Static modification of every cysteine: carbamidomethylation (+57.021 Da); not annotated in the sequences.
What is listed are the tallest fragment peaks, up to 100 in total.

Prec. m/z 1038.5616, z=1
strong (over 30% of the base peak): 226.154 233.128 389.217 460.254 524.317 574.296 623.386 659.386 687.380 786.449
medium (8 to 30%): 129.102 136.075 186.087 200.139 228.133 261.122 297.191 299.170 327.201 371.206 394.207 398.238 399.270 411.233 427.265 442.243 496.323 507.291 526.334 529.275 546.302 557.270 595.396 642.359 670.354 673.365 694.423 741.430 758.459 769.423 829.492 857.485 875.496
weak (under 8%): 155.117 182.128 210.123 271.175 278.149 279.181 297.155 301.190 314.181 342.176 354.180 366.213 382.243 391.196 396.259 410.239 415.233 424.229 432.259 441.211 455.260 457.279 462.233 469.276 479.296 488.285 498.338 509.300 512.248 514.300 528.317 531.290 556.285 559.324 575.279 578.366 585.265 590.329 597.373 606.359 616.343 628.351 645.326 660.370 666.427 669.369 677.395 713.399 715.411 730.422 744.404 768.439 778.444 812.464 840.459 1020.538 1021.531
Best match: YPKANIVAY (99%)
Modified residues: none
Molecular formula: C50H75N11O13
Precursor error: -0.2 ppm
Matched intensity: 68%
Cleavages seen: 8 of 8
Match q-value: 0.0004
Protein match: SUMO-activating enzyme subunit 2 (UBA2, Q9UBT2)
Order taken from the database: none
Identified fragments: b6 687.380 | a6 659.386 | b5 574.296 | b7 786.449 | b4 460.254 | int(PK) 226.154 | int(PKANI) 524.317 | int(PKANIV) 623.386 | b3 389.217 | a2 233.128 | b8 857.485 | b5-NH3 557.270 | int(ANI) 299.170 | b4-H2O 442.243 | b2 261.122 | int(PKAN) 411.233 | imm. Y 136.075 | b6-NH3 670.354 | int(AN) 186.087 | y8 875.496 | int(NI) 228.133 | int(ANIV) 398.238 | int(PKA) 297.191 | int(KANI) 427.265 | int(KA) 200.139 | a5 546.302 | int(NIV) 327.201 | b7-NH3 769.423 | a8 829.492 | int(KAN) 314.181 | a4 432.259 | b6-H2O 669.369 | y7 778.444 | parent-NH3 1021.531 | b7-H2O 768.439 | b5-H2O 556.285 | b8-NH3 840.459

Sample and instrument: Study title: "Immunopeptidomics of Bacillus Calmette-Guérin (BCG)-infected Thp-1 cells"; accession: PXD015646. The study looks for mycobacterial peptides presented by HLA molecules on THP-1 macrophages infected with BCG, to find new tuberculosis vaccine antigens. HLA class I (W6/32) peptides were eluted from infected cells under several conditions (live or heat-killed BCG, with or without IFN-gamma plus anti-IL10, harvested at 1 or 7 days). Each sample was split into two HPLC fraction pools. The sample: organism: Homo sapiens infected with Mycobacterium bovis BCG; strain: THP-1; material: macrophage-like cells (PMA-differentiated); treatment: infection with BCG-GFP; extract: HLA class I-bound peptides (W6/32 immunoprecipitation); fraction: pooled odd HPLC fractions. Digestion protocol: none (no protease). Spectrometer: Orbitrap Fusion Lumos.